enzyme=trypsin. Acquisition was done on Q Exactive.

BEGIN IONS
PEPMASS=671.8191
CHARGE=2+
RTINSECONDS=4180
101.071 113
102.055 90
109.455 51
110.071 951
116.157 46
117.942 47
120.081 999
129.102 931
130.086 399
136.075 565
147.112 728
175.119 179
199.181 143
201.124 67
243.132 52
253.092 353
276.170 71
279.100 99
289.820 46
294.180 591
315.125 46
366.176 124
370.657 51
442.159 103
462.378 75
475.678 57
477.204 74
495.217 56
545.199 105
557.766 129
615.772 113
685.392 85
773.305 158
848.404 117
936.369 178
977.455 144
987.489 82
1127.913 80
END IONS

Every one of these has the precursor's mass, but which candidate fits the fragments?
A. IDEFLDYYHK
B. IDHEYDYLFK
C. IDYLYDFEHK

IDHEYDYLFK, candidate B. b and y ions that find a matching peak: 2 for A, 8 for B and 2 for C.

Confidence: 0.99
Annotation: 120.081 is F immonium | 110.071 is H immonium | 129.102 is y1-H2O | 147.112 is y1 | 294.180 is y2 | 136.075 is Y immonium | 130.086 is y1-NH3 | 253.092 is int(DH) | 936.369 is b7 | 773.305 is b6 | 977.455 is y7 | 557.766 is y8++ | 366.176 is b3 | 545.199 is int(DHEY) | 442.159 is int(YDY) | 102.055 is E immonium | 477.204 is b4-H2O | 276.170 is y2-H2O | 201.124 is a2 | 495.217 is b4